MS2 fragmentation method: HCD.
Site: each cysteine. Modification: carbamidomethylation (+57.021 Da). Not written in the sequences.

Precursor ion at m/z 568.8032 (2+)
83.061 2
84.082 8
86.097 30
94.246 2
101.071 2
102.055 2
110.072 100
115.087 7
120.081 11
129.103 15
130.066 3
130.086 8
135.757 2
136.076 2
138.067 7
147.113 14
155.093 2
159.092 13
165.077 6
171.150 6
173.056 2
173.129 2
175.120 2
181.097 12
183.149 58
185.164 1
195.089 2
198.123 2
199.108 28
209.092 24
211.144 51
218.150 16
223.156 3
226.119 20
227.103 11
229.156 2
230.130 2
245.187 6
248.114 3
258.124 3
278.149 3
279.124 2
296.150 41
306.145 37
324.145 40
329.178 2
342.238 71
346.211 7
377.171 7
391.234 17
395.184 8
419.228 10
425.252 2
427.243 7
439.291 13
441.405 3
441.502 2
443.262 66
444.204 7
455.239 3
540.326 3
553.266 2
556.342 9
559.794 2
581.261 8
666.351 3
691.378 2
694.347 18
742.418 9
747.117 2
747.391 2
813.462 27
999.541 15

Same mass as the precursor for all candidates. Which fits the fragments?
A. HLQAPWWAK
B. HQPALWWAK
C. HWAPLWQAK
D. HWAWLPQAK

Answer: D (HWAWLPQAK).

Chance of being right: 0.99
Peak assignments: immonium H at 110.072, y4 at 443.262, int LP-CO at 183.149, int LP at 211.144, a2 at 296.150, b2 at 324.145, immonium L/I at 86.097, y7 at 813.462, int PQ at 226.119, b5 at 694.347, y2 at 218.150, y8 at 999.541, y1-H2O at 129.103, y1 at 147.113, immonium W at 159.092, y6 at 742.418, y5 at 556.342, immonium K-NH3 at 84.082, b4 at 581.261, b3 at 395.184, y1-NH3 at 130.086, y3 at 346.211, b3-H2O at 377.171, int WAW at 444.204, int WA at 258.124, a5 at 666.351, a4 at 553.266, immonium Q at 101.071, int PQ-CO at 198.123, int WA-CO at 230.130, parent-H2O²⁺ at 559.794, y4-H2O at 425.252, y3-NH3 at 329.178